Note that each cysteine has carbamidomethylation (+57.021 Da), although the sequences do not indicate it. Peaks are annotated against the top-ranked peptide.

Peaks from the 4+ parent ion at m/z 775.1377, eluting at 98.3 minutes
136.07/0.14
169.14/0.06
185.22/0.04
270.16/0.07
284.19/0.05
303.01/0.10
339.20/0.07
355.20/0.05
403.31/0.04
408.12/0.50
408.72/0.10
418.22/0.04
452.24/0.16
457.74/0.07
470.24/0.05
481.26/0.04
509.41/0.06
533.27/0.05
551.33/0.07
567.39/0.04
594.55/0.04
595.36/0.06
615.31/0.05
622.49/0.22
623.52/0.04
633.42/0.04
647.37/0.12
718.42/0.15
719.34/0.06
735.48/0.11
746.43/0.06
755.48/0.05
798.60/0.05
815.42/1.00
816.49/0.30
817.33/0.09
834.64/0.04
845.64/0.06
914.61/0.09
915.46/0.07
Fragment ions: y8 (815.42), y8^2 (408.12), y8+i (816.49), b7 (622.49), a5 (452.24), y7 (718.42), imm(Y) (136.07), y6 (647.37), b8 (735.48), y3 (303.01), y9 (914.61), y9^2 (457.74), b6 (551.33), b17-18^2 (845.64), y7+i (719.34), y5 (533.27), b3 (284.19), y4 (418.22), b9 (834.64), b7+i (623.52)
Peptide call: LGIPVAAIVDTNCNPDGISYIVPANDDAGR, probable
Modified residues: only the fixed ones; Molecular formula: C133H213N37O46S; Monoisotopic mass: 3096.5186 Da; Precursor mass error: +1.0 ppm; Share of listed intensity explained: 75%; Bond coverage: 12 of 29; Species: Methylorubrum extorquens

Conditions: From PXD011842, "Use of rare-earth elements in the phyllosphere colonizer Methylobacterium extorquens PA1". Sampled organism(s): Methylorubrum extorquens PA1. Experimental condition: strain: PA1; material: bacterial cells. Protein digestion was performed with trypsin. How were the spectra acquired? On Orbitrap Fusion, using HCD. MS2 resolution: low (0.5 m/z tolerance).